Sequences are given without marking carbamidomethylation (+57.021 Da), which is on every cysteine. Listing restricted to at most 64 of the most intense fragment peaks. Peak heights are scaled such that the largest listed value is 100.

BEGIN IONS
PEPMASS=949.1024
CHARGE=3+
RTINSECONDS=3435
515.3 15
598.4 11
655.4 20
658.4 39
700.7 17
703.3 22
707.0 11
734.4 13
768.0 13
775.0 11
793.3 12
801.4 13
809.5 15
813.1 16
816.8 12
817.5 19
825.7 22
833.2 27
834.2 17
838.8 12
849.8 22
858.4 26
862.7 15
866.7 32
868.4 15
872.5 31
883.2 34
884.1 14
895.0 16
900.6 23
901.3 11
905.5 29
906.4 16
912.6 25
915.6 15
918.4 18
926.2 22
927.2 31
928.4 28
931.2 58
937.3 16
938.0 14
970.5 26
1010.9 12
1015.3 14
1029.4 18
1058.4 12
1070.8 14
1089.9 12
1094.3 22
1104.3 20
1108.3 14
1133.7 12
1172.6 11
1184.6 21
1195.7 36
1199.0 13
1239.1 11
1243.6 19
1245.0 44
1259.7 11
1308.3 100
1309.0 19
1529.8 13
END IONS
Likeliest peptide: KIDGSEQRDGVLDSVTDQDSKDSTYS, probability 35%; or DDPEVQFSWFVDDVEVHTAQTQPR, probability 20%
Neutral mass: 2844.285 Da
What each peak is (best match): y23++ = 1245.0 | b9+ = 1029.4 | b9++ = 515.3 | b23++ = 1239.1

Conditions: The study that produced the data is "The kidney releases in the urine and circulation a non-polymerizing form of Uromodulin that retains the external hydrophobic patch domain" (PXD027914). Species sampled: Homo sapiens. Sample conditions: method: Orbitrap Fusion Lumos, chymotrypsin digest, CID. Protein cleavage by chymotrypsin. Fragmentation used: CID. Fragment tolerance: 0.5 m/z.